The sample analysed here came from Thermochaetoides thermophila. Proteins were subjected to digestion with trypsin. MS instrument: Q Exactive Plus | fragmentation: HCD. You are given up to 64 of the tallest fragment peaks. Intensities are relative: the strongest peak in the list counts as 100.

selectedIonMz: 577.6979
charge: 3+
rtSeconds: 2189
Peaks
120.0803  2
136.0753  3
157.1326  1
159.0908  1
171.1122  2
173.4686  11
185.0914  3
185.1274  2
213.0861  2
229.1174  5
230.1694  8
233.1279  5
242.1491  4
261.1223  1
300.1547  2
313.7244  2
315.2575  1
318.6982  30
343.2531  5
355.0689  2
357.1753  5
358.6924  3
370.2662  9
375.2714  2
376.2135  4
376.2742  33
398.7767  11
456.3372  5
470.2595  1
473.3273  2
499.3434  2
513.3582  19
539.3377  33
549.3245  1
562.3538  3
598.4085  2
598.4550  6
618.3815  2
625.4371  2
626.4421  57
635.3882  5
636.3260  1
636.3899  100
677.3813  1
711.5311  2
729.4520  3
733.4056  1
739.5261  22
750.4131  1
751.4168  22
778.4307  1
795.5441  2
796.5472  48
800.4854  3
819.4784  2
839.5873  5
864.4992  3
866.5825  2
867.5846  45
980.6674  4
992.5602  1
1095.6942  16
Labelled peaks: y1 376.27, y2 539.34, y3 636.39, y3²⁺ 318.70, y4 751.42, y4²⁺ 376.21, y5 864.50, y7 992.56, b1 343.25, b2 456.34, b3 513.36, b4 626.44, b5 739.53, b6 796.55, b7 867.58, b8 980.67, b9 1095.69, y3-H2O 618.38, y4-H2O 733.41, a1 315.26, a5 711.53, a7 839.59, int. AL-CO 157.13, int. LG 171.11, int. DP-CO 185.09, int. AL 185.13, int. DP 213.09, int. LD 229.12, int. PY-CO 233.13, int. LGA 242.15, int. PY 261.12, int. ALD 300.15, int. GALD 357.18, imm Y 136.08, tag ion 230.17
Interpretation: (tmt)-LLGILGALDPYK(tmt)
Confidence: 99%
Alternatives: n/a
Modifications: a TMT 6/10/11-plex tag on the N-terminus and a TMT 6/10/11-plex tag on K12; Calculated mass: 1730.0748 Da; Share of listed intensity explained: 86%; Backbone bonds with an ion: 11 of 11; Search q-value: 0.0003; Source protein: Serine/threonine-protein kinase TOR (CTHT_0046380, G0S9M0); Location: 773-784; Taxon: Chaetomium thermophilum; Neutral mass: 1730.072 Da; Residues the ladder does not order: none